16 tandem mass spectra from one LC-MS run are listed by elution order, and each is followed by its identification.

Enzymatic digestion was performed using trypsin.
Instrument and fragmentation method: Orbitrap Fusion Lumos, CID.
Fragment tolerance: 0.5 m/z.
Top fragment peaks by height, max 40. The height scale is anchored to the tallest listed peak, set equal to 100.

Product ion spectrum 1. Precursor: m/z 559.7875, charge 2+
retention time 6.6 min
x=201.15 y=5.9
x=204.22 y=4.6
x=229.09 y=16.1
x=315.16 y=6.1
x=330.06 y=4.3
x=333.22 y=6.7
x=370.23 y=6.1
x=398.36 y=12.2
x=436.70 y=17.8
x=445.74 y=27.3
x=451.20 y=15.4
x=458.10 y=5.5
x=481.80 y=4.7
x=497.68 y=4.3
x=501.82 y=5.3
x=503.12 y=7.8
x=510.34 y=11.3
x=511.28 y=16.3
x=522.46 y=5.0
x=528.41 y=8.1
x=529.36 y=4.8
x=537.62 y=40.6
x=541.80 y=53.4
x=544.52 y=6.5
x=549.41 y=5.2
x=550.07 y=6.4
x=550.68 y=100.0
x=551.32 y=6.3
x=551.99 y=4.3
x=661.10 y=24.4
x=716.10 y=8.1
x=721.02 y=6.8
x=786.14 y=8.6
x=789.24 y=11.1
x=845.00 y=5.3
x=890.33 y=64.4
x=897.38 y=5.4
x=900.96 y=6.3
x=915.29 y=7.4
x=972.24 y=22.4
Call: VETQTGGIEGK
Confidence: firm
Modified residues: none; Theoretical neutral mass: 1117.5615 Da; Mass error: -1.0 ppm; Share of listed intensity explained: 61%; Bonds covered: 8 of 10
Matched peaks: 201.15 is a2, 204.22 is y2, 229.09 is b2, 315.16 is y3-H2O, 330.06 is b3, 333.22 is y3, 436.70 is y9-H2O^2, 445.74 is y9^2, 458.10 is b4, 503.12 is y5, 510.34 is y10^2, 550.68 is parent-H2O^2, 661.10 is y7, 786.14 is b8, 789.24 is y8, 890.33 is y9, 897.38 is b9-H2O, 915.29 is b9, 972.24 is b10

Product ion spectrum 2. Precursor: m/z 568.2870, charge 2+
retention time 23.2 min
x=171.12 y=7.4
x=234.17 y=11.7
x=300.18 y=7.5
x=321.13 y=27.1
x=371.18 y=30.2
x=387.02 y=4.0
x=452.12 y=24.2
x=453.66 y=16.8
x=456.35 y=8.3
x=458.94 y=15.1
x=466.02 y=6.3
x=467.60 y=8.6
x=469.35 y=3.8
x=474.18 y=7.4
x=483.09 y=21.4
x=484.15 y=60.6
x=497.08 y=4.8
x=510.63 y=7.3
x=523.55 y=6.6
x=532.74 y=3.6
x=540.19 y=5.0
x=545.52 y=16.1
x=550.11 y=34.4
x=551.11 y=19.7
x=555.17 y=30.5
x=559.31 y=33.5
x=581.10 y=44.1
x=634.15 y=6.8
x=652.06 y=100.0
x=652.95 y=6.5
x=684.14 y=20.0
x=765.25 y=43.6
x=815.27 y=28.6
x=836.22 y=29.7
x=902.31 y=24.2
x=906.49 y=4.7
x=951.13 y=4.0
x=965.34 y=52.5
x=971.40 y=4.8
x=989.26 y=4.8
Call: AVEAIAEMSSK
Confidence: firm
Modified residues: none; Theoretical neutral mass: 1134.5591 Da; Mass error: +0.3 ppm; Share of listed intensity explained: 80%; Bonds covered: 10 of 10
Matched peaks: 171.12 is b2, 234.17 is y2, 300.18 is b3, 321.13 is y3, 371.18 is b4, 452.12 is y4, 466.02 is b5-H2O, 474.18 is y9-H2O^2, 483.09 is y9^2, 484.15 is b5, 532.74 is y10^2, 555.17 is b6, 559.31 is parent-H2O^2, 581.10 is y5, 634.15 is y6-H2O, 652.06 is y6, 652.95 is y6 M+1, 684.14 is b7, 765.25 is y7, 815.27 is b8, 836.22 is y8, 902.31 is b9, 965.34 is y9, 971.40 is b10-H2O, 989.26 is b10

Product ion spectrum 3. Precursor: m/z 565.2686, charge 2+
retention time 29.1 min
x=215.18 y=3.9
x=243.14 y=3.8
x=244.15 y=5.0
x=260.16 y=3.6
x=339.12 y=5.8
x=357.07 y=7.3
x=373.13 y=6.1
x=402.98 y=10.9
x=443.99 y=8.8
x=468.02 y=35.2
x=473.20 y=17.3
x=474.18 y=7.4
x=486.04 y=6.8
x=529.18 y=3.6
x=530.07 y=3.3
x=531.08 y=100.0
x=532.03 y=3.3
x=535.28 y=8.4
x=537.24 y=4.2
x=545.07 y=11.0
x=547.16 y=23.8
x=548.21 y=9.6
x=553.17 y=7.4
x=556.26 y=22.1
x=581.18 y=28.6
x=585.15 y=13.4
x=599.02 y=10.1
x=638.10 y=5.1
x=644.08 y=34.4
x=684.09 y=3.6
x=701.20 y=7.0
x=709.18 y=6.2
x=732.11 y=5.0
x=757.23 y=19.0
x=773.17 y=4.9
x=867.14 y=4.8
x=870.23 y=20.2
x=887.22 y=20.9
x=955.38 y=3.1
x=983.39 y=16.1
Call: EINEIGAC[+125.0477]R
Confidence: firm
Modified residues: N-ethylmaleimide on C8; Theoretical neutral mass: 1128.5234 Da; Mass error: -0.6 ppm; Share of listed intensity explained: 67%; Bonds covered: 6 of 8
Matched peaks: 339.12 is b3-H2O, 357.07 is b3, 402.98 is y2, 443.99 is y7^2, 468.02 is b4-H2O, 486.04 is b4, 531.08 is y4, 532.03 is y4 M+1, 556.26 is parent-H2O^2, 581.18 is b5-H2O, 599.02 is b5, 638.10 is b6-H2O, 644.08 is y5, 709.18 is b7-H2O, 773.17 is y6, 870.23 is y7-NH3, 887.22 is y7, 955.38 is b8, 983.39 is y8-NH3

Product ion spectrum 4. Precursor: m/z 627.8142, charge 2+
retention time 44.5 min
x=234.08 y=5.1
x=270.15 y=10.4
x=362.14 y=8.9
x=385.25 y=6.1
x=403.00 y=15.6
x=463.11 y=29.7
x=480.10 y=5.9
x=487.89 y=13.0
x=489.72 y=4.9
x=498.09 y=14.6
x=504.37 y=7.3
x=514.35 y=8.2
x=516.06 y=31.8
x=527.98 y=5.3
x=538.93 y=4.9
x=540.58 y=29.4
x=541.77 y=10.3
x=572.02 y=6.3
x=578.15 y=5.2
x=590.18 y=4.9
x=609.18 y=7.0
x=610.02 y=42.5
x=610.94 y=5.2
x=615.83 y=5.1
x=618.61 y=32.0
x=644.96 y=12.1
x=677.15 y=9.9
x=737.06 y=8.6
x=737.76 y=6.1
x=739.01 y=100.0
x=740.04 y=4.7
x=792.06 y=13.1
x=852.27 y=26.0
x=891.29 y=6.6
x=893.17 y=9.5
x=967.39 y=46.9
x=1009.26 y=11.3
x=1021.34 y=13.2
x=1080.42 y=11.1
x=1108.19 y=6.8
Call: SSLDIEFTQSK
Confidence: firm
Modified residues: none; Theoretical neutral mass: 1253.6139 Da; Mass error: -0.1 ppm; Share of listed intensity explained: 78%; Bonds covered: 9 of 10
Matched peaks: 234.08 is y2, 270.15 is b3-H2O, 362.14 is y3, 385.25 is b4-H2O, 403.00 is b4, 463.11 is y4, 498.09 is b5-H2O, 516.06 is b5, 540.58 is y9^2, 610.02 is y5, 610.94 is y5 M+1, 618.61 is parent-H2O^2, 644.96 is b6, 739.01 is y6, 740.04 is y6 M+1, 792.06 is b7, 852.27 is y7, 893.17 is b8, 967.39 is y8, 1021.34 is b9, 1080.42 is y9, 1108.19 is b10

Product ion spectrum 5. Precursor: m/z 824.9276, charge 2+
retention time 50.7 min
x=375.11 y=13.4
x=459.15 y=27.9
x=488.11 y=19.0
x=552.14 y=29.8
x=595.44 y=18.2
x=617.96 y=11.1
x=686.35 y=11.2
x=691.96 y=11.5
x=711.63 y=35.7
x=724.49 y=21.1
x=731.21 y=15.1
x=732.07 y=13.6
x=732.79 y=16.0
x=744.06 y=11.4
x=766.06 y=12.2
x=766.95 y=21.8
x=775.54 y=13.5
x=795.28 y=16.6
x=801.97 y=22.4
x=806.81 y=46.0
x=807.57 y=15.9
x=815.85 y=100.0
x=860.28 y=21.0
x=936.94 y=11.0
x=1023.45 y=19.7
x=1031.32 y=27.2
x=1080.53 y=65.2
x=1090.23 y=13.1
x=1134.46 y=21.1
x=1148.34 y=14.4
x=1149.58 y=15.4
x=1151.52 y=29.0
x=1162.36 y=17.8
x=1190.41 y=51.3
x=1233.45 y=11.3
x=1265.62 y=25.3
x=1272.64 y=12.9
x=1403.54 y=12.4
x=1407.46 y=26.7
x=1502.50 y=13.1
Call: QIAANAGYEGSVIIDK
Confidence: firm
Modified residues: none; Theoretical neutral mass: 1647.8468 Da; Mass error: -3.7 ppm; Share of listed intensity explained: 44%; Bonds covered: 10 of 15
Matched peaks: 375.11 is y3, 488.11 is y4, 552.14 is b6-NH3, 731.21 is y7, 815.85 is parent-H2O^2, 860.28 is y8, 1023.45 is y9, 1080.53 is y10, 1134.46 is y11-NH3, 1151.52 is y11, 1265.62 is y12, 1407.46 is y14, 1502.50 is b15

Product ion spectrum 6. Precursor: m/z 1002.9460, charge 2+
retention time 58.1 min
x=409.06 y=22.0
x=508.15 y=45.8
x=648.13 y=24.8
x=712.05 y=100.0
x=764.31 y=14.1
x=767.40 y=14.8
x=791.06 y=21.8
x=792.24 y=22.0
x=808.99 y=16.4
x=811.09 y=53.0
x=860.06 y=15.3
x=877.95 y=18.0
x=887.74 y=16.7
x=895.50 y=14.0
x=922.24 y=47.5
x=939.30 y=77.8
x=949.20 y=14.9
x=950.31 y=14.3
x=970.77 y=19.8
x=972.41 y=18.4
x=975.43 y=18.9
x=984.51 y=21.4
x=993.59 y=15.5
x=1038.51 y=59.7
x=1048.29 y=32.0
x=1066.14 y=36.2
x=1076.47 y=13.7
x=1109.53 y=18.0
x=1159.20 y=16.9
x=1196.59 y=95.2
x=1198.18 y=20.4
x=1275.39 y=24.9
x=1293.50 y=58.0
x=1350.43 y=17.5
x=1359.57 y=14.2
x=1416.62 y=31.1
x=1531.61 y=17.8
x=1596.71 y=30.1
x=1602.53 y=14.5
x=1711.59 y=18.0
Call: TEENDGYSAVQVGFVDM[+15.9949]K
Confidence: firm
Modified residues: oxidation on M17; Theoretical neutral mass: 2003.8782 Da; Mass error: -0.4 ppm; Share of listed intensity explained: 72%; Bonds covered: 14 of 17
Matched peaks: 409.06 is y3, 508.15 is y4, 712.05 is y6, 791.06 is b7-H2O, 792.24 is b7-NH3, 808.99 is b7, 811.09 is y7, 887.74 is y16^2, 939.30 is y8, 949.20 is b9-H2O, 1038.51 is y9, 1048.29 is b10-H2O, 1066.14 is b10, 1109.53 is y10, 1196.59 is y11, 1275.39 is b12-H2O, 1293.50 is b12, 1350.43 is b13, 1359.57 is y12, 1416.62 is y13, 1531.61 is y14, 1596.71 is b15, 1711.59 is b16

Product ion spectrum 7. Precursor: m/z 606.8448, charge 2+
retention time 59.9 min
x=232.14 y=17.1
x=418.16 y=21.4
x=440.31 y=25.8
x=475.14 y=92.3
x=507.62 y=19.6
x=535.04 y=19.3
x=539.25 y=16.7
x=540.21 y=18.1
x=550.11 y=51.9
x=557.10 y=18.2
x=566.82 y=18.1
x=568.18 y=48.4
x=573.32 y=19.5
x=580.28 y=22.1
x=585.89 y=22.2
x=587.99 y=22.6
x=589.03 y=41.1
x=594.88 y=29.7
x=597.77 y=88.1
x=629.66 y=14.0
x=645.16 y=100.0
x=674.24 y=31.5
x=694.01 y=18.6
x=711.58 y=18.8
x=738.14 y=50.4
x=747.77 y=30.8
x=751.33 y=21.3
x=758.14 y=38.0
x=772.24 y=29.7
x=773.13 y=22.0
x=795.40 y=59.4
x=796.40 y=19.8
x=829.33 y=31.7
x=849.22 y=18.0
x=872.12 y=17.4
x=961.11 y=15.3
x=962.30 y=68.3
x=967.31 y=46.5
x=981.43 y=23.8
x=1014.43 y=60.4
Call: VVGQALGIGWGR
Confidence: firm
Modified residues: none; Theoretical neutral mass: 1211.6775 Da; Mass error: -2.0 ppm; Share of listed intensity explained: 49%; Bonds covered: 8 of 11
Matched peaks: 232.14 is y2, 418.16 is y3, 475.14 is y4, 507.62 is y10^2, 540.21 is a6, 557.10 is y11^2, 568.18 is b6, 597.77 is parent-H2O^2, 645.16 is y6, 758.14 is y7, 795.40 is b9, 796.40 is b9 M+1, 829.33 is y8, 981.43 is b10, 1014.43 is y10

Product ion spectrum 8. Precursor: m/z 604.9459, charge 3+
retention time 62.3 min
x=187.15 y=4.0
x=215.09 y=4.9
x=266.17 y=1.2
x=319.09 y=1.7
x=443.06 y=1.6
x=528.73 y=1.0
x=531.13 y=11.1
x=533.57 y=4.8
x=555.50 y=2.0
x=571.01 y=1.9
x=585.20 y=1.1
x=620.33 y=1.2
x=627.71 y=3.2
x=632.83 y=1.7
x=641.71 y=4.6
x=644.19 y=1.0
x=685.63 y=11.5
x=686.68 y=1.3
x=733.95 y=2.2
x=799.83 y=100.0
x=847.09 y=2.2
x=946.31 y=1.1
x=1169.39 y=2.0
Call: TLC[+125.0477]MESEHILPDGSR
Confidence: firm
Modified residues: N-ethylmaleimide on C3; Theoretical neutral mass: 1811.8182 Da; Mass error: -1.3 ppm; Share of listed intensity explained: 89%; Bonds covered: 6 of 14; From protein: Sucrase-isomaltase, intestinal (Mgam, A0A571BF69)
Matched peaks: 187.15 is a2, 215.09 is b2, 319.09 is y3, 443.06 is b3, 531.13 is y5, 533.57 is y13^3, 555.50 is y10^2, 641.71 is b10^2, 644.19 is y6, 685.63 is y12^2, 799.83 is y13^2, 1169.39 is b9

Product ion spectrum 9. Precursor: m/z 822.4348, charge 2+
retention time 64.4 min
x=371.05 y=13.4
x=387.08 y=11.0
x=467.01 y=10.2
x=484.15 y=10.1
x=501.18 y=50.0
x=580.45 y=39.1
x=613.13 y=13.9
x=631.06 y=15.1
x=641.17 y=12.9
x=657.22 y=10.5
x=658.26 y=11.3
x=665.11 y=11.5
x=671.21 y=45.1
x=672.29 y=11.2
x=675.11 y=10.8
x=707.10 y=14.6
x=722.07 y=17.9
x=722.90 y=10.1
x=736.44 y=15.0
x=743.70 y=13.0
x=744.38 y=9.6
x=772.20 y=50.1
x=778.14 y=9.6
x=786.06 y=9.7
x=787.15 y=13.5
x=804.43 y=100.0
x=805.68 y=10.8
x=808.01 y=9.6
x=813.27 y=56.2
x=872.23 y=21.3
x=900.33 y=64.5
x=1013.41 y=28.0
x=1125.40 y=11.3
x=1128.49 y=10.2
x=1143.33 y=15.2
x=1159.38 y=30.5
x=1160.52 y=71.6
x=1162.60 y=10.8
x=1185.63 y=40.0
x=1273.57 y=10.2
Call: LSEEGDIQTGINIVR
Confidence: firm
Modified residues: none; Theoretical neutral mass: 1642.8526 Da; Mass error: +1.5 ppm; Share of listed intensity explained: 49%; Bonds covered: 8 of 14
Matched peaks: 387.08 is y3, 484.15 is y4-NH3, 501.18 is y4, 613.13 is b6-H2O, 631.06 is b6, 671.21 is y6, 672.29 is y6 M+1, 772.20 is y7, 813.27 is parent-H2O^2, 872.23 is b8, 900.33 is y8, 1013.41 is y9, 1125.40 is b11-H2O, 1128.49 is y10, 1143.33 is b11, 1185.63 is y11

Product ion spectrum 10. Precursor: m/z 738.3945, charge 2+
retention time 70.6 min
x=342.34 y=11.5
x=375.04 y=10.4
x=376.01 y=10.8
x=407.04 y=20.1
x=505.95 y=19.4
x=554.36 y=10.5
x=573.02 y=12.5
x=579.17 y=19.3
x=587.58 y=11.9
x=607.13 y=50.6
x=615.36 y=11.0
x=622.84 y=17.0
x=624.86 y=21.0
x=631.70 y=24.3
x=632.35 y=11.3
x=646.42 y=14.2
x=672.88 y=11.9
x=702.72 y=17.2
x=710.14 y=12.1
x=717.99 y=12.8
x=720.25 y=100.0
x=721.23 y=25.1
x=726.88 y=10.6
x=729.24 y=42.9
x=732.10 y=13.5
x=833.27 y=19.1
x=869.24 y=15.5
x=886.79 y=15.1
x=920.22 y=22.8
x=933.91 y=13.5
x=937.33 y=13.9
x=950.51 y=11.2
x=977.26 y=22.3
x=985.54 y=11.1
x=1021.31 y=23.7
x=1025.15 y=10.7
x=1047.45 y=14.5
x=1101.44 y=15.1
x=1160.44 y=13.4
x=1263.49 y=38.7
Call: VIIETSLLTDDEK
Confidence: firm
Modified residues: none; Theoretical neutral mass: 1474.7767 Da; Mass error: -1.5 ppm; Share of listed intensity explained: 47%; Bonds covered: 7 of 12
Matched peaks: 505.95 is y4, 607.13 is y5, 632.35 is y11^2, 720.25 is y6, 721.23 is y6 M+1, 729.24 is parent-H2O^2, 833.27 is y7, 869.24 is b8, 920.22 is y8, 1021.31 is y9, 1263.49 is y11

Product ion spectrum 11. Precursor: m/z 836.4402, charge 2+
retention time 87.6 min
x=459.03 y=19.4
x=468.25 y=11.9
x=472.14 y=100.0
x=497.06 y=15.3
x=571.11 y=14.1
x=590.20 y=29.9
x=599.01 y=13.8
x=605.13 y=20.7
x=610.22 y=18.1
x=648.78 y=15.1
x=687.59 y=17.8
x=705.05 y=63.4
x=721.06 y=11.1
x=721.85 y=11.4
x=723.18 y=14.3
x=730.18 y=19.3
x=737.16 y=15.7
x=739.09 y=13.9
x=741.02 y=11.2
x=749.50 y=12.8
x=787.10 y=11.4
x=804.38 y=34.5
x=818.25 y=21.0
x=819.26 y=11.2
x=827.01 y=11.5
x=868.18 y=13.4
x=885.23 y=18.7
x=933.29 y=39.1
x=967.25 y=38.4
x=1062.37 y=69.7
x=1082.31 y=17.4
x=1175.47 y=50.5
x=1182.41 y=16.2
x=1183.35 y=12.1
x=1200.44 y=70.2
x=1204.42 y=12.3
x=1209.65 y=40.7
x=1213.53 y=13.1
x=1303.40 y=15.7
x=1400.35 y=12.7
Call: LLAAQLEEVDMNGLR
Confidence: firm
Modified residues: none; Theoretical neutral mass: 1670.8662 Da; Mass error: -0.2 ppm; Share of listed intensity explained: 51%; Bonds covered: 10 of 14
Matched peaks: 459.03 is y4, 497.06 is b5, 590.20 is y5, 610.22 is b6, 687.59 is y12^2, 705.05 is y6, 723.18 is y13^2, 739.09 is b7, 787.10 is y7-NH3, 804.38 is y7, 868.18 is b8, 933.29 is y8, 967.25 is b9, 1062.37 is y9, 1082.31 is b10, 1175.47 is y10, 1213.53 is b11, 1303.40 is y11

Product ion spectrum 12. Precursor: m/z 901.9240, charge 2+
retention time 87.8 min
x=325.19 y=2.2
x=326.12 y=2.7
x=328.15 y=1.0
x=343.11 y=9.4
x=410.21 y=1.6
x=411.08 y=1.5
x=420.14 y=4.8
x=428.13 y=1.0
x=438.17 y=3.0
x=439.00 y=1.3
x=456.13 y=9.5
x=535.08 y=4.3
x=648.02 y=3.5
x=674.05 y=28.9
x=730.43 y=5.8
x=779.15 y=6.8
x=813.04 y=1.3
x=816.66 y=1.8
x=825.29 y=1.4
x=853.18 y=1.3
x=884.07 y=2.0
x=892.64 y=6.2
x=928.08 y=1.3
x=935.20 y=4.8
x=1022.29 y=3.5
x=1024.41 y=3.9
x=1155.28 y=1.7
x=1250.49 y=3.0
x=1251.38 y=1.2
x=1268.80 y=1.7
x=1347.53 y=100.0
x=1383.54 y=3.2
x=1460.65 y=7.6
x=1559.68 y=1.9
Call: QDVLPC[+125.0477]SGVMLDGTSR
Confidence: firm
Modified residues: N-ethylmaleimide on C6; Theoretical neutral mass: 1801.8339 Da; Mass error: -0.2 ppm; Share of listed intensity explained: 81%; Bonds covered: 6 of 15; From protein: Alcohol dehydrogenase 6A (class V) (Adh6a, E9Q5Z6)
Matched peaks: 325.19 is b3-H2O, 326.12 is b3-NH3, 343.11 is b3, 420.14 is y4, 438.17 is b4-H2O, 456.13 is b4, 535.08 is y5, 674.05 is y12^2, 779.15 is y7, 1022.29 is y10, 1024.41 is b9, 1347.53 is y12, 1383.54 is b12, 1460.65 is y13

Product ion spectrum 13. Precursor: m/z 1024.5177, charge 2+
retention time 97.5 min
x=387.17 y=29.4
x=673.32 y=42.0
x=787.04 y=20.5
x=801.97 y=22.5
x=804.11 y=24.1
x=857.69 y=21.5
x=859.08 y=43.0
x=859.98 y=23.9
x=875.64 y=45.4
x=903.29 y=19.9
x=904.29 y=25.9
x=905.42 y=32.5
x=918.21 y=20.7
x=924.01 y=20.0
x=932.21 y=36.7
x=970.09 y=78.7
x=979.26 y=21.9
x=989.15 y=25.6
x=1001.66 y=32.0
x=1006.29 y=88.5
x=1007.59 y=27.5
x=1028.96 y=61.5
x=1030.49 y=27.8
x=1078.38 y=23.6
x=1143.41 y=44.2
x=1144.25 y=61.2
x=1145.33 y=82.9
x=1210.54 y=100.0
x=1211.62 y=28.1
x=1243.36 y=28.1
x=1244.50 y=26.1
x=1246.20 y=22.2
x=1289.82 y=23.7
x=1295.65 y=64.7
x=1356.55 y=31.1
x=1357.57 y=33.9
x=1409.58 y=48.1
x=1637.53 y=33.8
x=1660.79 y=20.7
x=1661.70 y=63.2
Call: AILIC[+125.0477]NPNNPTGYLYTR
Confidence: good
Modified residues: N-ethylmaleimide on C5; Theoretical neutral mass: 2047.0197 Da; Mass error: +0.6 ppm; Share of listed intensity explained: 23%; Bonds covered: 7 of 16
Matched peaks: 875.64 is y14^2, 932.21 is y15^2, 970.09 is y8, 989.15 is y16^2, 1078.38 is b9, 1295.65 is y11, 1409.58 is y12, 1637.53 is y13

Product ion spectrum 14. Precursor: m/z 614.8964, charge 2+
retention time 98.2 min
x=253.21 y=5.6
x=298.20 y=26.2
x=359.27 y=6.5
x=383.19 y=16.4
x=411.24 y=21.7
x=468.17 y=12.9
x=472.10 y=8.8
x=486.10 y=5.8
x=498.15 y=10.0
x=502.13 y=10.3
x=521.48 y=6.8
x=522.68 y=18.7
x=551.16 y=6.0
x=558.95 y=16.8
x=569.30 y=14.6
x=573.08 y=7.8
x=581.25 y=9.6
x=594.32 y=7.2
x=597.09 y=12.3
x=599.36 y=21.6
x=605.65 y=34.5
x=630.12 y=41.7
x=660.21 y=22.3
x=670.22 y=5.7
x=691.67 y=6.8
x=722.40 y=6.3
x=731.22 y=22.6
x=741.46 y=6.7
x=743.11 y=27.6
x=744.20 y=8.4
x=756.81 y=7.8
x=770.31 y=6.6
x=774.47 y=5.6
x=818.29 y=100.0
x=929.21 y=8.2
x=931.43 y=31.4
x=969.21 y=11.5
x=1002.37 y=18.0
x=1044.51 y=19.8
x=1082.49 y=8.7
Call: LALISATSIVLK
Confidence: firm
Modified residues: none; Theoretical neutral mass: 1227.7802 Da; Mass error: -1.6 ppm; Share of listed intensity explained: 60%; Bonds covered: 10 of 11
Matched peaks: 298.20 is b3, 359.27 is y3, 383.19 is a4, 411.24 is b4, 472.10 is y4, 498.15 is b5, 522.68 is y10^2, 551.16 is b6-H2O, 569.30 is b6, 605.65 is parent-H2O^2, 660.21 is y6, 670.22 is b7, 731.22 is y7, 818.29 is y8, 931.43 is y9, 969.21 is b10, 1044.51 is y10, 1082.49 is b11

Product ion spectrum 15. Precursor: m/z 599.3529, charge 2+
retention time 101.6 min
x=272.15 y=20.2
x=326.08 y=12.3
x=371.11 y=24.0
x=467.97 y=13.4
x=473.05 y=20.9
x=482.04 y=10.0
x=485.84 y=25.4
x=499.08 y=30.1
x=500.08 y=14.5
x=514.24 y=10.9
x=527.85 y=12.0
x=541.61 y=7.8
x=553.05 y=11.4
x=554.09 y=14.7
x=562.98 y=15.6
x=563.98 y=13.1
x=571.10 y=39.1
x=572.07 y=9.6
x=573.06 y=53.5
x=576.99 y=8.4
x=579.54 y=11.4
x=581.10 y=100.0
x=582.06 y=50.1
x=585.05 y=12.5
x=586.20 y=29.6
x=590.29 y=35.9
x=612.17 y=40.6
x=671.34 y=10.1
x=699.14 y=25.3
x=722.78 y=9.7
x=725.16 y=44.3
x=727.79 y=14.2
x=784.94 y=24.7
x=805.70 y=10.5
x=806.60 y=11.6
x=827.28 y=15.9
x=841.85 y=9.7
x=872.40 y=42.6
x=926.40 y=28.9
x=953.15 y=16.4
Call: DPIFILQVPR
Confidence: firm
Modified residues: none; Theoretical neutral mass: 1196.6917 Da; Mass error: -0.4 ppm; Share of listed intensity explained: 42%; Bonds covered: 7 of 9
Matched peaks: 272.15 is y2, 326.08 is b3, 371.11 is y3, 473.05 is b4, 499.08 is y4, 541.61 is y9^2, 586.20 is b5, 590.29 is parent-H2O^2, 612.17 is y5, 699.14 is b6, 725.16 is y6, 827.28 is b7, 872.40 is y7, 926.40 is b8

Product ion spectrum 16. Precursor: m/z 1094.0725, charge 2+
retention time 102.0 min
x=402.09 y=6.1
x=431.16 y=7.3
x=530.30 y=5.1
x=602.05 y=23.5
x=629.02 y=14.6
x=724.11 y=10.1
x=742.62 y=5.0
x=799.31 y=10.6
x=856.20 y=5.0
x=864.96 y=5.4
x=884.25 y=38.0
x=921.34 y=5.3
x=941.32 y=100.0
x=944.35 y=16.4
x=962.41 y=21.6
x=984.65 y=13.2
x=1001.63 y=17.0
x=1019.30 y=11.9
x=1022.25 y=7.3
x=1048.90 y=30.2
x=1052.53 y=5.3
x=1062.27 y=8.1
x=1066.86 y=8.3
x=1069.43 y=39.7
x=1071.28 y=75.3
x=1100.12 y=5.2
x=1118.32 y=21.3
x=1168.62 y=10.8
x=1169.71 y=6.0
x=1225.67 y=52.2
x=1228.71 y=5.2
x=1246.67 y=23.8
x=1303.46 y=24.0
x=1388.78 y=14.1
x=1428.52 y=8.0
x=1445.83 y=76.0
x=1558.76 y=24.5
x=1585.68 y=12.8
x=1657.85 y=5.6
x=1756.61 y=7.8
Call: DETIAVIGYGVQGPGQSLNLR
Confidence: firm
Modified residues: none; Theoretical neutral mass: 2186.1331 Da; Mass error: -1.2 ppm; Share of listed intensity explained: 77%; Bonds covered: 13 of 20
Matched peaks: 402.09 is y3, 431.16 is a4, 530.30 is b5, 602.05 is y5, 629.02 is b6, 724.11 is b7-H2O, 799.31 is b8, 864.96 is y17^2, 884.25 is y8, 921.34 is y18^2, 941.32 is y9, 944.35 is b9-H2O, 962.41 is b9, 1019.30 is b10, 1052.53 is y10-NH3, 1069.43 is y10, 1118.32 is b11, 1168.62 is y11, 1169.71 is y11 M+1, 1225.67 is y12, 1228.71 is b12-H2O, 1246.67 is b12, 1303.46 is b13, 1388.78 is y13, 1428.52 is y14-NH3, 1445.83 is y14, 1558.76 is y15, 1585.68 is b16, 1657.85 is y16